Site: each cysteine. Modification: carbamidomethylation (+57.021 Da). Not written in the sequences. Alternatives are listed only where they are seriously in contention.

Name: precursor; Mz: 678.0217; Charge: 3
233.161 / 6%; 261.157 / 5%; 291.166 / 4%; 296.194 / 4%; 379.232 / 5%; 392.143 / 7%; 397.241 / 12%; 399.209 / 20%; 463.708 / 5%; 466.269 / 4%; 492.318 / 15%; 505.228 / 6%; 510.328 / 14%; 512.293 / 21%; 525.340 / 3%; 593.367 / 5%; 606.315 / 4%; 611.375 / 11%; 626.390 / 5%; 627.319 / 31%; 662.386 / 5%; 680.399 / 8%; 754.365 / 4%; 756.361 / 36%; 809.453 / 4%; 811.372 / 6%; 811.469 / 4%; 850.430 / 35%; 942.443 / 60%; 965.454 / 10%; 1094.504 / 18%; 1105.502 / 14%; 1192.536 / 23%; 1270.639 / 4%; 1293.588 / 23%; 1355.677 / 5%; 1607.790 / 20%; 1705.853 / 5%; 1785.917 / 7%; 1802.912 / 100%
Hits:
1. TKPVVTLTSYWEDISHR 99%
Modifications: none
Cleavages seen: 12 of 16
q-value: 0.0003
Source protein: Myoferlin (MYOF, Q9NZM1)
Residues: 637-653
Annotated peaks: y3 = 399.209; y4 = 512.293; y5 = 627.319; y6 = 756.361; y7 = 942.443; y8 = 1105.502; y9 = 1192.536; y10 = 1293.588; y12^2 = 754.365; y14 = 1705.853; y15 = 1802.912; b5 = 525.340; b6 = 626.390; PVVT internal = 397.241; PVVTL internal = 510.328; PVVTLT internal = 611.375

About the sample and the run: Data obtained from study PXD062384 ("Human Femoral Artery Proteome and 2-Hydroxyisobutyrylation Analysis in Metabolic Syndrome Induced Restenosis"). Biological source: Homo sapiens. The proteins underwent trypsin digestion. Mass spectrometer: timsTOF Pro. Multiply charged fragments may be listed at their singly charged m/z, since the data were charge-deconvoluted.